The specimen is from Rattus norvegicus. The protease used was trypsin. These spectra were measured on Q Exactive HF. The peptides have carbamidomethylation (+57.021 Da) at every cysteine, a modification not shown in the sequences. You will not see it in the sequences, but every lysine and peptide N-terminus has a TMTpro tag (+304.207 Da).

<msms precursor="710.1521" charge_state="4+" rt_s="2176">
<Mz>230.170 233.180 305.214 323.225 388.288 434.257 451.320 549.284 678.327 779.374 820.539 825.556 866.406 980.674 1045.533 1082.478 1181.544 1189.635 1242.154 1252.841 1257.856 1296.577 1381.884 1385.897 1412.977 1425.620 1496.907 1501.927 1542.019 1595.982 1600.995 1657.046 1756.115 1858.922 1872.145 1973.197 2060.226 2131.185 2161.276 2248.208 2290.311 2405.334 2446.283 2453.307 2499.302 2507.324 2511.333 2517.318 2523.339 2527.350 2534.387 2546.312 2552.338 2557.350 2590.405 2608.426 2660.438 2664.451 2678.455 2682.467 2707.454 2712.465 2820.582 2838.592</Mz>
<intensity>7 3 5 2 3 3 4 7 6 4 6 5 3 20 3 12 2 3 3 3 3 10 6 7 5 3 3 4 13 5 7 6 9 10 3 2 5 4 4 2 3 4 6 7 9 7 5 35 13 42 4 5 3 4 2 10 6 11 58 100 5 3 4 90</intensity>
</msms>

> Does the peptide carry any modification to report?
No, none to report.

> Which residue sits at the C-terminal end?
Lysine, symbol K.

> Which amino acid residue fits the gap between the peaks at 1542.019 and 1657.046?
The step is 115.027; aspartate (D) has residue mass 115.027 and matches it.

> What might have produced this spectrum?
EDETSTDVDEKPKK [0.99]

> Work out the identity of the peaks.
y3	980.674
y5	1542.019
b7	1082.478
b9	1296.577
y7	1756.115
b2	549.284
b3	678.327
y6	1657.046
y4	1412.977
intact tag	305.214
b4	779.374
y1	451.320
b10	1425.620
b1	434.257
b5	866.406
b8	1181.544